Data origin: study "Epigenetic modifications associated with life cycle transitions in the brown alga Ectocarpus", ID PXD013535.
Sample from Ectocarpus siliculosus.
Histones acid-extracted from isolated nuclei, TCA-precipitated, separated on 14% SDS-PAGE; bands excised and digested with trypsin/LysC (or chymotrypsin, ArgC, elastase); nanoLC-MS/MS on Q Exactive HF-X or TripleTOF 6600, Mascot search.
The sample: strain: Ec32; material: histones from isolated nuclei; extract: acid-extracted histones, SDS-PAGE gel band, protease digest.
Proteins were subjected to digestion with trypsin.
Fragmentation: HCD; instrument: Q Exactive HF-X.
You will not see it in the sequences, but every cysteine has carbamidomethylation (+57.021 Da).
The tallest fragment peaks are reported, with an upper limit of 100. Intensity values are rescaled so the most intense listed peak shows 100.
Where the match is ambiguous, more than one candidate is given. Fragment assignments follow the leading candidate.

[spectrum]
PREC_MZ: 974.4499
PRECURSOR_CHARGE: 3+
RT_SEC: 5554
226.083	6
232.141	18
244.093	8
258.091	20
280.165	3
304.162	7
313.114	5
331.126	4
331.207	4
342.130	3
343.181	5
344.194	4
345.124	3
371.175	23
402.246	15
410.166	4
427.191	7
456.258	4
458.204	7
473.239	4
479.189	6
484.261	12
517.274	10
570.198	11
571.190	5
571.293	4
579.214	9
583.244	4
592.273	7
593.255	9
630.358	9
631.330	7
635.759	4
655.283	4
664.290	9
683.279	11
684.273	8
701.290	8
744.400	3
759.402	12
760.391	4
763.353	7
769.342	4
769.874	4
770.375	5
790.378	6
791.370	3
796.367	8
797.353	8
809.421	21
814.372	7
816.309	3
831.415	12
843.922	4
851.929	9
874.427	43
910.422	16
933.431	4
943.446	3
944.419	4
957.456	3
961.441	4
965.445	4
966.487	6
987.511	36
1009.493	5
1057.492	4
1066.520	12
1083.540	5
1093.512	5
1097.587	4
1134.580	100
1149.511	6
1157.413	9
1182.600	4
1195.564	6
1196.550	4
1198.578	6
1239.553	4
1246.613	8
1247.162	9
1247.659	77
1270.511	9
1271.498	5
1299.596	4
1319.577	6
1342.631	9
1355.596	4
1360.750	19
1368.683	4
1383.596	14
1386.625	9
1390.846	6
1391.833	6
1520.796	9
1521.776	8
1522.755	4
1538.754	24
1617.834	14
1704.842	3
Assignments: 304.162 [y2], 593.255 [y5], 664.290 [y6], 763.353 [y7], 910.422 [y8], 1009.493 [y9], 1066.520 [y10], 1195.564 [y11], 1342.631 [y12], 1538.754 [y14], 769.874 [y14++], 816.309 [b6], 1157.413 [b9], 579.214 [b9++], 1270.511 [b10], 635.759 [b10++], 1383.596 [b11], 1355.596 [a11], 770.375 [y14++ 13C]
Match: YRDM(+15.99)M(+15.99)SPEDIIPVFEGVFVASSDER - 99%
Modifications: oxidation on M4 and oxidation on M5
Elemental formula: C127H193N31O44S2
Cleavages seen: 13 of 24
Protein match: Uncharacterized protein (Esi_0082_0016, D8LTG8)
Location: 62-86
Protein's organism: Ectocarpus siliculosus
Residues the ladder does not order: Y1-S6, P7-D9, P12-V13, S21-D23, E24-R25
Further peaks fit a co-eluting peptide: ENSPCIIFIDEIDAVGR, charge 2, m/z 974.48; its peaks: 232.141 [y2], 244.093 [b2], 331.126 [b3], 331.207 [y3], 402.246 [y4], 517.274 [y5], 630.358 [y6], 701.290 [b6], 759.402 [y7], 874.427 [y8], 961.441 [b8], 987.511 [y9], 1134.580 [y10], 1247.659 [y11], 1360.750 [y12], 1617.834 [y14]